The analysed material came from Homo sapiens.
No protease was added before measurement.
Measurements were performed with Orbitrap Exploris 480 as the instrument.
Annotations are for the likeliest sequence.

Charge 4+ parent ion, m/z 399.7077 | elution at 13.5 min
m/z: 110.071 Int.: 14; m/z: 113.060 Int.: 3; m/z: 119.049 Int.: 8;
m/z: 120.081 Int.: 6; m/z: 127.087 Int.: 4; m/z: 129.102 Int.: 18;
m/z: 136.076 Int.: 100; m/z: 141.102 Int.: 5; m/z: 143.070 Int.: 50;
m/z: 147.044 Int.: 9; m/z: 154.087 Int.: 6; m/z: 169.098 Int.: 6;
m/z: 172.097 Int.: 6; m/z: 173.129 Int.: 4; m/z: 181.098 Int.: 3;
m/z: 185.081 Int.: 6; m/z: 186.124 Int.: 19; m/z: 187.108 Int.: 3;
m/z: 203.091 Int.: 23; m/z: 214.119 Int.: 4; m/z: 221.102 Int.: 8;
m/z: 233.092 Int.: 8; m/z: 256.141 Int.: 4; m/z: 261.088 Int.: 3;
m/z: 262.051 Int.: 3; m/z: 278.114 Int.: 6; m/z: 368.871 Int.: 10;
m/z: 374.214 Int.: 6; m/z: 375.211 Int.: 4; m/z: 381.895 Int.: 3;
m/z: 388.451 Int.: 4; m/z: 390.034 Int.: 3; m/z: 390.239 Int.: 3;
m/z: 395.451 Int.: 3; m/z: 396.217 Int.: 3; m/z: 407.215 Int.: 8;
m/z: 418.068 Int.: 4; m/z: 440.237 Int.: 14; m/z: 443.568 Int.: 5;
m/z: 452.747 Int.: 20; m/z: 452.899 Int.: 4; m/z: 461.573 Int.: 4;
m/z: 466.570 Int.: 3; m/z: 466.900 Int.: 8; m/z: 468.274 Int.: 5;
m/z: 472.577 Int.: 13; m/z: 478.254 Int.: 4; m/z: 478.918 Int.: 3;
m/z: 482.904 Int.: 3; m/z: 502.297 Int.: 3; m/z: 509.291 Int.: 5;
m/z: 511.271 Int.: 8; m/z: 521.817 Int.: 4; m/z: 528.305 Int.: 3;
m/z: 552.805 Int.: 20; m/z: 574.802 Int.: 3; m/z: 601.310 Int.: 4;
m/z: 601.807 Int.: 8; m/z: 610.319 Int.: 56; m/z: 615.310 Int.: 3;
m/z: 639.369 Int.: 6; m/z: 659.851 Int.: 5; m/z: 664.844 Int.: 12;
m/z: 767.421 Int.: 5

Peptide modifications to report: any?
None.

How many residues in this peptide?
Peptide length = 13 residues.

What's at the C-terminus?
That is alanine (A).

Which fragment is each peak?
110.071 is Imm-H | 136.076 is Imm-Y | 186.124 is internal-NV-CO | 214.119 is internal-NV | 256.141 is y4²⁺ | 261.088 is b2-NH3 | 278.114 is b2 | 368.871 is y9³⁺ | 374.214 is y3 | 395.451 is parent-NH3⁴⁺ | 407.215 is y10³⁺ | 440.237 is y11³⁺ | 452.747 is y7²⁺ | 478.254 is y12³⁺ | 509.291 is y8²⁺ | 511.271 is y4 | 552.805 is y9²⁺ | 601.310 is y10-H2O²⁺ | 601.807 is y10-NH3²⁺ | 610.319 is y10²⁺ | 639.369 is y5 | 659.851 is y11²⁺ | 767.421 is y6

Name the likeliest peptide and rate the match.
YNVDSLHQKHQRA
Reliability: 0.99
Also possible: -

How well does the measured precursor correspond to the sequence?
The calculated m/z is 399.7064, so the error is +3.3 ppm.

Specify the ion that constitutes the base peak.
Peak at m/z 136.076, assigned Imm-Y: the immonium ion of tyrosine.

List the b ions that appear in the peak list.
b2.